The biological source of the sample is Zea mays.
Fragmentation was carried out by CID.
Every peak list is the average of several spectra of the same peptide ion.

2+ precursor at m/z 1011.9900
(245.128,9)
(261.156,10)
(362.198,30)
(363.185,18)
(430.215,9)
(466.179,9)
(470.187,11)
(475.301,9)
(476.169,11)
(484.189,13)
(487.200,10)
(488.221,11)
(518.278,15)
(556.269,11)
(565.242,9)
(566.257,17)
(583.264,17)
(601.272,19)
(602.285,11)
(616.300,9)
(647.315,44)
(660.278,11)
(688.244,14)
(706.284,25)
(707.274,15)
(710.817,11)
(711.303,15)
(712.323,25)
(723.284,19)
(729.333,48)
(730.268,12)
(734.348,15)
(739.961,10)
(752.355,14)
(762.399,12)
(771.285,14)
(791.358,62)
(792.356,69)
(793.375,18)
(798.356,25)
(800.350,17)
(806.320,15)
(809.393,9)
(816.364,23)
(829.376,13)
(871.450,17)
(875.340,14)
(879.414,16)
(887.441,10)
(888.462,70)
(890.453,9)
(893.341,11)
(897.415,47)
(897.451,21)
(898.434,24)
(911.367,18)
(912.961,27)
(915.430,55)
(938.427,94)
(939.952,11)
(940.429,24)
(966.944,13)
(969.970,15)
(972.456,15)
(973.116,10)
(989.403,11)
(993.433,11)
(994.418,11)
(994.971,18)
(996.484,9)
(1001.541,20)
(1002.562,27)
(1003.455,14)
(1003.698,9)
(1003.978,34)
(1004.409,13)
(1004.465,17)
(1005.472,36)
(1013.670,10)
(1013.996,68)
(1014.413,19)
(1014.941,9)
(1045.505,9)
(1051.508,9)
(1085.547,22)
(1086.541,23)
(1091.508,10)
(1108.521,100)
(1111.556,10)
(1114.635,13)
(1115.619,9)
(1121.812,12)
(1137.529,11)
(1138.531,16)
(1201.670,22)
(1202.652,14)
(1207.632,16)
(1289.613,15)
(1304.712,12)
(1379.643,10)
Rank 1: EGLDSVQSVGIFGGSQNSNK [strong]
Calculated mass: 2021.9654 Da
Order not shown by the fragments: E1-V6, G14-S18, N19-K20
Identified fragments:
y2	261.156
b5-H2O	484.189
b6-H2O	583.264
b6	601.272
b6 13C	602.285
y6-NH3	660.278
b7-H2O	711.303
b7-NH3	712.323
b7	729.333
y7	734.348
y15-H2O++	752.355
y8	791.358
b8-H2O	798.356
b8	816.364
a9	887.441
b9-H2O	897.415
b9-NH3	898.434
b9	915.430
y9	938.427
b10	972.456
precursor-NH3++	1003.455
y10	1051.508
b11	1085.547
b11 13C	1086.541
y11-NH3	1091.508
y11	1108.521
y12	1207.632
b13	1289.613